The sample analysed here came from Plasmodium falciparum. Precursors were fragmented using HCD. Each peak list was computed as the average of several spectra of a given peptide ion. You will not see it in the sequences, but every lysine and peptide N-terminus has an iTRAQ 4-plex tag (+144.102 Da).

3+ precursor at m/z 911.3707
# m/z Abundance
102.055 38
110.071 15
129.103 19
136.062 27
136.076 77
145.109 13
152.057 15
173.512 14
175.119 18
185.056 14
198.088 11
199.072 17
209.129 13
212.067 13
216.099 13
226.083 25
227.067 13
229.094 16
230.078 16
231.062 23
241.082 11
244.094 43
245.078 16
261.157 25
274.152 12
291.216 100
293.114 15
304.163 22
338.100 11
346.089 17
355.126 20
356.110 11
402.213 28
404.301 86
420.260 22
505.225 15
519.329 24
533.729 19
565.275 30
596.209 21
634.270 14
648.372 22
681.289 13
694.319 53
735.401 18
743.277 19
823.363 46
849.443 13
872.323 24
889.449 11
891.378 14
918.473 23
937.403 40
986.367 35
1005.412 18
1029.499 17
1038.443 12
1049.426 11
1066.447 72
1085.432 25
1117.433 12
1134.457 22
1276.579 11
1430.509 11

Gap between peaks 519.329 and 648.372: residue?
Difference 129.043, in line with glutamate (E) (residue mass 129.043).

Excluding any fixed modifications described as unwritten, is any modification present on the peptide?
Yes. On the peptide: phosphorylation on S13.

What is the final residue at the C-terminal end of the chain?
K, lysine.

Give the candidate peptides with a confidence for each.
EQYEENEYEDDQS[+79.9663]NSEDLK (98%)

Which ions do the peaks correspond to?
  102.055 immonium E
  136.076 immonium Y
  145.109 tag ion
  216.099 int(EN-CO)
  226.083 int(EN-H2O)
  227.067 int(ED-H2O)
  231.062 int(DD)
  244.094 int(EN)
  245.078 int(ED)
  274.152 b1
  291.216 y1
  293.114 int(YE)
  402.213 b2
  404.301 y2
  519.329 y3
  565.275 b3
  648.372 y4
  694.319 b4
  735.401 y5
  823.363 b5
  849.443 y6
  918.473 y7-H3PO4
  937.403 b6
  1038.443 a7
  1049.426 b7-NH3
  1066.447 b7
  1276.579 y10-H3PO4

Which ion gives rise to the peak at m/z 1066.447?
The peak at m/z 1066.447 belongs to b7, i.e. the first 7 residues (EQYEENE), charge 1+.

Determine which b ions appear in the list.
b1, b2, b3, b4, b5, b6 and b7.

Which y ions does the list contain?
y1, y2, y3, y4, y5 and y6.